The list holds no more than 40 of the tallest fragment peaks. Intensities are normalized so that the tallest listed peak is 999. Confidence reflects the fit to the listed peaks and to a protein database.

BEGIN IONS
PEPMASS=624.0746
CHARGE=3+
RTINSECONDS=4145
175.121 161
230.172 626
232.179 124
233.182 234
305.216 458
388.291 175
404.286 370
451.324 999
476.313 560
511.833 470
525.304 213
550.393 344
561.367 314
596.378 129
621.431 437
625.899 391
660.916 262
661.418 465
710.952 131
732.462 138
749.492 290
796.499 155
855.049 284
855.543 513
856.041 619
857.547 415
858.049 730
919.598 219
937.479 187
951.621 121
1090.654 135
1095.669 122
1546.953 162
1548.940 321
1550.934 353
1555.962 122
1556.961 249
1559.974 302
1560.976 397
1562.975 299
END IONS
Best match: (tmtpro)-VK(tmtpro)DAVQAVK(tmtpro) - 0.99
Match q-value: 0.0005; Protein: Protein odr-4 homolog (Odr4, Q4PJX1); Precursor neutral mass: 1869.202 Da
Assigned peaks:
451.32 → y1
476.31 → b3(2+)
511.83 → b4(2+)
305.22 → cleaved tag
621.43 → y3
404.29 → b1
550.39 → y2
561.37 → b5(2+)
749.49 → y4
660.92 → b7(2+)
919.60 → y6
732.46 → y4-NH3
951.62 → b3

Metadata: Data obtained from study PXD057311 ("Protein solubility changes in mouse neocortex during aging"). Species sampled: Mus musculus. Neocortex tissue fractions run on short gels, in-gel trypsin digestion, TMT 18-plex labelling, pooling, basic pH reverse phase fractionation, nano C18 LC-MS/MS (90 min gradient) in data-dependent HCD mode on an Orbitrap. Sample conditions: run type: fraction series; material: neocortex; fraction: basic pH fraction 20. The proteins underwent trypsin digestion. MS2 spectra: HCD, acquired on Orbitrap Exploris 480.